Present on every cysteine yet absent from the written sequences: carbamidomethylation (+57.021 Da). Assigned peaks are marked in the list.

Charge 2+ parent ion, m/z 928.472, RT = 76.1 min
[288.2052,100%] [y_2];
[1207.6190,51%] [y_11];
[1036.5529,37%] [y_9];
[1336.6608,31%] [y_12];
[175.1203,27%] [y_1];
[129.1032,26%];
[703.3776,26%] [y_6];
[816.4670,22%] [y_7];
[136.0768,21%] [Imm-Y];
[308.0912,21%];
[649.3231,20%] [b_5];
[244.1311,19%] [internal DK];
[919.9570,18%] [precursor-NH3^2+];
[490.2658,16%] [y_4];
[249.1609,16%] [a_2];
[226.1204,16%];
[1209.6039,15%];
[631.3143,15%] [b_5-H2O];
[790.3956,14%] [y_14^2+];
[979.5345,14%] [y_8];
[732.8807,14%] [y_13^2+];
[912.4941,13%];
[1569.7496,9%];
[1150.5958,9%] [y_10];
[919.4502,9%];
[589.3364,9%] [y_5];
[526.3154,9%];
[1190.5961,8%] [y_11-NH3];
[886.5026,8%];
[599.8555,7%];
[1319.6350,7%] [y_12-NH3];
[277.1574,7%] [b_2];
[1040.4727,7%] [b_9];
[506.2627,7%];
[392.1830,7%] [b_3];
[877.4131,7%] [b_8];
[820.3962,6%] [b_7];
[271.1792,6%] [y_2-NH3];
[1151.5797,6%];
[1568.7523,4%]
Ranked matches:
  LYDKEGNGYINVSDLR, probability 99%
Modified residues: none | Molecular formula: C81H126N22O28 | Intensity explained: 78% | Precursor neutral mass: 1854.929 Da | Order not shown by the fragments: L1-Y2, S13-D14

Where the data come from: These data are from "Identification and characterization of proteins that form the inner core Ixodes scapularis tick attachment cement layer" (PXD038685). The study covers Ixodes scapularis and Oryctolagus cuniculus. Experimental condition: extract: urea protein extract, trypsin digest. The peptides result from digestion with trypsin. Recorded on Q Exactive HF.